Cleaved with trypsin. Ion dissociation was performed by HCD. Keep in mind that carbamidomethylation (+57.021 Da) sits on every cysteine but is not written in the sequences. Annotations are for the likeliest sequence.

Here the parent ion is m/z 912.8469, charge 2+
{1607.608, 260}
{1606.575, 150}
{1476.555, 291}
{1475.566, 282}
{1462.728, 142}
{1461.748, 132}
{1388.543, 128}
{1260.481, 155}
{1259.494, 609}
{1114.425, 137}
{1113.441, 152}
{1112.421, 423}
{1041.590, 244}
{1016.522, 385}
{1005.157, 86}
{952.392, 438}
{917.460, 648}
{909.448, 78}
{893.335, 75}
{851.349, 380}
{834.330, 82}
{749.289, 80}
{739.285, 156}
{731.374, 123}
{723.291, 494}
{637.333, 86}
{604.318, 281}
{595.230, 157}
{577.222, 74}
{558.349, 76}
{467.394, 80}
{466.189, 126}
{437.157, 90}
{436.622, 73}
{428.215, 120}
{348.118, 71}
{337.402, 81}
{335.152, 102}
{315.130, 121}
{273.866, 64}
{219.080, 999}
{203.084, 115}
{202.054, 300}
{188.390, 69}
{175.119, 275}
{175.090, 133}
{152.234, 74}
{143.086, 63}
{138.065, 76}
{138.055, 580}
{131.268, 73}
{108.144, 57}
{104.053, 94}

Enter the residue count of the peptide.
Length: 15 residues.

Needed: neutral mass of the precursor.
1823.679 Da. Working: subtract the proton mass 1.00728 from the m/z, then multiply by 2.

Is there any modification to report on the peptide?
Reportable modification: yes; oxidation on M2.

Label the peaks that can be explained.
{"175.119": "y1 +R", "335.152": "y2 +C", "466.189": "y3 +M", "595.230": "y4 +E", "723.291": "y6 +GA", "851.349": "y7 +Q", "952.392": "y8 +T", "1112.421": "y9 +C", "1259.494": "y10 +F", "1388.543": "y11 +E", "1475.566": "y12 +S", "219.080": "b2 +AM[Oxidation]", "437.157": "b4 +MS", "577.222": "y4-H2O", "834.330": "y7-NH3", "104.053": "imm(M)"}

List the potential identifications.
AM[Oxidation]MSEFCTQGAEMCR
Est. probability: 95%

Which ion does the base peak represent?
m/z 219.080 is assigned as b2, that is, the first 2 residues (AM), charge 1+.

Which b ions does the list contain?
b2 and b4.

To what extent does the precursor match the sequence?
The calculated m/z equals 912.8457; accordingly, the error equals +1.3 ppm.

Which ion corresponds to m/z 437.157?
What appears at m/z 437.157 is b4, namely the first 4 residues (AMMS), charge 1+.